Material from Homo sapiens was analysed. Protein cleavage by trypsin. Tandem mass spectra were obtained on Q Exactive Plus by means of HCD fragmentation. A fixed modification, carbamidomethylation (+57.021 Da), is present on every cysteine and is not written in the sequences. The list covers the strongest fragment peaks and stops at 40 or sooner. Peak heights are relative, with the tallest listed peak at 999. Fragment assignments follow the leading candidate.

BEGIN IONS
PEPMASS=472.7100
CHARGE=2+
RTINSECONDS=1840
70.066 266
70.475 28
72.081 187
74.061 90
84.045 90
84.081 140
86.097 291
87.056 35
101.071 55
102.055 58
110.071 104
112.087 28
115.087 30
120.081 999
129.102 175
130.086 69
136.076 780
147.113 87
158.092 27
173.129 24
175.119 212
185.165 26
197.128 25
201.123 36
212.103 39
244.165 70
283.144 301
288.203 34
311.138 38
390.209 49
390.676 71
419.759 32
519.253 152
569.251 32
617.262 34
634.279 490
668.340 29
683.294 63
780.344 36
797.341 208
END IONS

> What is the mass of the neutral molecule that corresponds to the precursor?
The neutral mass is 943.405 Da, from (m/z − 1.00728) × 2.

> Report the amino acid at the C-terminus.
Arginine, written R.

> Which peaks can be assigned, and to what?
- 175.119: y(1) +R
- 390.209: y(3) +NT
- 519.253: y(4) +E
- 634.279: y(5) +D
- 797.341: y(6) +Y
- 311.138: b(2) +FY
- 158.092: y(1)-NH3
- 283.144: a(2)
- 74.061: Imm-T
- 84.045: Imm-E-H2O
- 87.056: Imm-N
- 102.055: Imm-E
- 112.087: Imm-R-NH3
- 120.081: Imm-F
- 136.076: Imm-Y

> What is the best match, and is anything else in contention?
{"FYDENTR": 0.99}

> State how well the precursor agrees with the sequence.
Taking 472.7091 as the calculated m/z, the error equals +2.0 ppm.

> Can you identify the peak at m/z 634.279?
m/z 634.279 is assigned as y(5), that is, the last 5 residues (DENTR), charge 1+.